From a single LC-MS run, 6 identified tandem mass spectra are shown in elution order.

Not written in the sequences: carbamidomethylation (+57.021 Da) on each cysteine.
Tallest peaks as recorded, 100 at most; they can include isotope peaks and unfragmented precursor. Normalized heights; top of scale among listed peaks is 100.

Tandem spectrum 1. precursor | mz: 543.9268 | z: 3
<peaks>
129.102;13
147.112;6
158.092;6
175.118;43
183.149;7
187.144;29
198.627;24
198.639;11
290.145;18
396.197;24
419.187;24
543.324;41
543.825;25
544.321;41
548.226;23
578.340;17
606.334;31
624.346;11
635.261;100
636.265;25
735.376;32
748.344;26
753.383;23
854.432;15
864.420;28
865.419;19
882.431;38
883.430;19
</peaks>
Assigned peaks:
* 175.12 = y1 +R
* 290.15 = y2 +D
* 419.19 = y3 +E
* 548.23 = y4 +E
* 635.26 = y5 +S
* 748.34 = y6 +L
* 624.35 = b5
* 753.38 = b6 +E
* 882.43 = b7 +E
* 158.09 = y1-NH3
* 396.20 = b3-H2O
* 606.33 = b5-H2O
* 735.38 = b6-H2O
* 864.42 = b7-H2O
* 854.43 = a7
* 636.27 = y5+i
* 865.42 = b7-H2O+i
* 883.43 = b7+i
Matches:
1. EQRPIEELSEEDR (prob. 99%)

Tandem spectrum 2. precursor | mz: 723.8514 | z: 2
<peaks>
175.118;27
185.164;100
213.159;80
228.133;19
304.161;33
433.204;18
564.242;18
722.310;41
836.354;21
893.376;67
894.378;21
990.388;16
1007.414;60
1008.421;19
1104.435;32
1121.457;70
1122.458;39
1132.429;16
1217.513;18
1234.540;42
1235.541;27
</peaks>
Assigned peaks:
* 175.12 = y1 +R
* 304.16 = y2 +E
* 433.20 = y3 +E
* 564.24 = y4 +M
* 836.35 = y7 +NGT
* 893.38 = y8 +G
* 1007.41 = y9 +N
* 1121.46 = y10 +N
* 1234.54 = y11 +I
* 213.16 = b2 +LV
* 990.39 = y9-NH3
* 1104.44 = y10-NH3
* 1217.51 = y11-NH3
* 185.16 = a2
* 228.13 = int(IN)
* 894.38 = y8+i
* 1008.42 = y9+i
* 1122.46 = y10+i
* 1235.54 = y11+i
Matches:
1. LVINNGNGTMEER (prob. 99%)

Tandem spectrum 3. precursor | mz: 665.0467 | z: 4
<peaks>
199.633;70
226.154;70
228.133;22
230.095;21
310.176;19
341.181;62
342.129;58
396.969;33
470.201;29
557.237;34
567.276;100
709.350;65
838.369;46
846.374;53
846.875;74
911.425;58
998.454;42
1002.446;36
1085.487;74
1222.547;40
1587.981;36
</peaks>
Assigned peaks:
* 310.18 = y2 +YK
* 470.20 = y3 +C
* 557.24 = y4 +S
* 911.43 = y8
* 998.45 = y9 +S
* 1085.49 = y10 +S
* 1222.55 = y11 +H
* 846.37 = y15^2
* 709.35 = b7
* 342.13 = int(PED)
* 567.28 = int(PKPED)
* 846.88 = y15^2+i
Matches:
1. AAPKPEDPCPEGWHSSPSGLSCYK (prob. 90%)

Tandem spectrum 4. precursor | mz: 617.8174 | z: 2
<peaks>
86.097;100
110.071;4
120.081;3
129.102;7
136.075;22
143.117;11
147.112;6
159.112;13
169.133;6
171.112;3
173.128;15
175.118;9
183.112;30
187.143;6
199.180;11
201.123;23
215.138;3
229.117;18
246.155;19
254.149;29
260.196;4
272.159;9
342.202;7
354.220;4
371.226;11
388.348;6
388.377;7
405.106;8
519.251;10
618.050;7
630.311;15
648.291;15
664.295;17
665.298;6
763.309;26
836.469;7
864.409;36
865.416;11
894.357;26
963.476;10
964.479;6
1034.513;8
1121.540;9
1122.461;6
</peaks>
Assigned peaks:
* 147.11 = y1 +K
* 260.20 = y2 +L
* 664.30 = y5 +CDE
* 864.41 = y7 +TV
* 963.48 = y8 +V
* 1034.51 = y9 +A
* 1121.54 = y10 +S
* 201.12 = b2 +LS
* 272.16 = b3 +A
* 371.23 = b4 +V
* 129.10 = y1-H2O
* 183.11 = b2-H2O
* 254.15 = b3-H2O
* 173.13 = a2
* 143.12 = int(AV-CO)
* 171.11 = int(AV)
* 405.11 = int(CDE)
* 86.10 = L/I immonium
* 665.30 = y5+i
* 865.42 = y7+i
* 964.48 = y8+i
Matches:
1. LSAVTVCDELK (prob. 99%)

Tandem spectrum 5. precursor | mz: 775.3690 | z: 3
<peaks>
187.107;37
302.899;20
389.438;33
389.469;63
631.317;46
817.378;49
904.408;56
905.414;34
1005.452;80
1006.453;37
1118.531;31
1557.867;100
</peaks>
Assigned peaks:
* 631.32 = y5
* 817.38 = y7 +GE
* 904.41 = y8 +S
* 1005.45 = y9 +T
* 1118.53 = y10 +L
* 187.11 = b2 +SV
* 905.41 = y8+i
* 1006.45 = y9+i
Matches:
1. SVLSVCFPGCVLTSGEAEQQR (prob. 90%)

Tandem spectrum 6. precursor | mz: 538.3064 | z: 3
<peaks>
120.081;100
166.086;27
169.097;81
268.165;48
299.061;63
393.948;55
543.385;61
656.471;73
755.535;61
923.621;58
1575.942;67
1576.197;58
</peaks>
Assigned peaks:
* 543.39 = y5
* 656.47 = y6 +I
* 755.54 = y7 +V
* 923.62 = y9 +PA
* 268.17 = int(PAV)
Matches:
1. NSGSCLAPAVIIGLLK (prob. 90%)

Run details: The material is from Bos taurus. Conditions of this sample: strain: TBL20 (BL20 infected with Theileria annulata Hissar); material: extracellular vesicles from culture supernatant; treatment: Theileria annulata infection; time: 12 hours conditioning; medium: RPMI with 20% EV-depleted fetal calf serum; extract: ultracentrifugation EV pellet, tryptic digest. Proteins were cut into peptides with trypsin. MS instrument: Q Exactive.